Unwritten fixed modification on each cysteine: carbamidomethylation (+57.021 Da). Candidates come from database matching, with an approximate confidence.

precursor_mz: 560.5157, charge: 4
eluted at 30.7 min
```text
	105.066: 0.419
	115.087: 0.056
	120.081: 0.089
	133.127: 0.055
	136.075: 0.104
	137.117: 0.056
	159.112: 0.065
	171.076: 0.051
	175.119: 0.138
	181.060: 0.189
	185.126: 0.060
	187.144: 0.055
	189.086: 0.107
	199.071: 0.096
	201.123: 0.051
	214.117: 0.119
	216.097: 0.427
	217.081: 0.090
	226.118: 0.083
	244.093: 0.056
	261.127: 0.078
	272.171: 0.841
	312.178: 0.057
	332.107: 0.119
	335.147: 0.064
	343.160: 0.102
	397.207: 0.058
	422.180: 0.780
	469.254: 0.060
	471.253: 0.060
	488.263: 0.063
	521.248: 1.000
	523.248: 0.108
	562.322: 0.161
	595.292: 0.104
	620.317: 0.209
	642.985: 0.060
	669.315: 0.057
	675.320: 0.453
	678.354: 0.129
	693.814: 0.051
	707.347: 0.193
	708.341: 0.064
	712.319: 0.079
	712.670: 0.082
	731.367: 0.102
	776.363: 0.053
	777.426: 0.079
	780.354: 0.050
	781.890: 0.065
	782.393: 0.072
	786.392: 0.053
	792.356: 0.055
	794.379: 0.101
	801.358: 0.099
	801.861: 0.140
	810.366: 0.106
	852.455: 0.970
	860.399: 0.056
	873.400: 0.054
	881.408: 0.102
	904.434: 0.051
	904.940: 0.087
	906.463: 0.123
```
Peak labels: 175.12 (y1) | 335.15 (y2) | 422.18 (y3) | 521.25 (y4) | 261.13 (y4^2) | 620.32 (y5) | 707.35 (y6) | 794.38 (y7) | 881.41 (y8) | 904.43 (y16^2) | 675.32 (y18^3) | 216.10 (b2) | 873.40 (b8) | 810.37 (b15^2) | 776.36 (y7-H2O) | 199.07 (b2-NH3) | 801.36 (b15-H2O^2) | 801.86 (b15-NH3^2) | 189.09 (int(SE-CO)) | 217.08 (int(SE)) | 332.11 (int(SED)) | 904.94 (y16^2+i)
Hits: {"SQSEDLGRKPMESSSVVSCR": "99%"}
Modified residues: only the fixed ones
Elemental formula: C88H151N29O35S2
Calculated monoisotopic mass: 2238.0369 Da
Mass error: -1.4 ppm
Taxon: Homo sapiens

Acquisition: The sample comes from Homo sapiens. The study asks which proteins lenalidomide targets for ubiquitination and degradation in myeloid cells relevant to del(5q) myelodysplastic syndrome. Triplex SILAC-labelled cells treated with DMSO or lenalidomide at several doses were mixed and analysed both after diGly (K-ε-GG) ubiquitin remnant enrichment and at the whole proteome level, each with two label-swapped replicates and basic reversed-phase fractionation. Recorded for this sample: extract: whole proteome; method: triplex SILAC (light/medium/heavy), basic reversed-phase fractionation, Q Exactive; silac mix: light lenalidomide 1 uM, medium lenalidomide 10 uM, heavy DMSO; fraction: 16. The enzyme used for digestion was trypsin. Fragmentation: HCD.